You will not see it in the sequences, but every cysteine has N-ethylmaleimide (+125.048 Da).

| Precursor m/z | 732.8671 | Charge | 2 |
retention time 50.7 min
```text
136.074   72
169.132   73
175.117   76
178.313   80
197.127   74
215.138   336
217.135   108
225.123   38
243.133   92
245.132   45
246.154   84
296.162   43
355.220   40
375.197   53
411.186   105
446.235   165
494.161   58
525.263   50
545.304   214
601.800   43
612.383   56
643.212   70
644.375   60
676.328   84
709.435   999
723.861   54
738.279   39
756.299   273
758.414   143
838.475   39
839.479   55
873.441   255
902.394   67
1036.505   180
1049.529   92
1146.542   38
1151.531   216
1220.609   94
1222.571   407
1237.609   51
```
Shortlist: {"LM(ox)GHDADPPQVLR": 0.85, "LMGH(ox)DADPPQVLR": 0.05}
Chemical formula: C62H101N19O20S
Error: +0.4 ppm
Matched intensity: 33%
Cleavages seen: 4 of 12
Stretches of unproven order: M2-D7, P9-L12
Assigned peaks for the leading candidate:
y1	175.12
y5	612.38
y6	709.44
y6++	355.22
y12++	676.33
b7	756.30
b2-CH4SO	197.13
b7-H2O	738.28
p-H2O++	723.86

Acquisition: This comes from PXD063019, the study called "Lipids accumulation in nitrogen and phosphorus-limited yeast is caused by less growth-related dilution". Species listed for the study: Yarrowia lipolytica and Rhodotorula toruloides. Sample conditions: strain: IFO0880; material: cells; method: label-free data-dependent acquisition, Orbitrap Fusion Lumos. The digestion used trypsin. Fragmentation mode: HCD.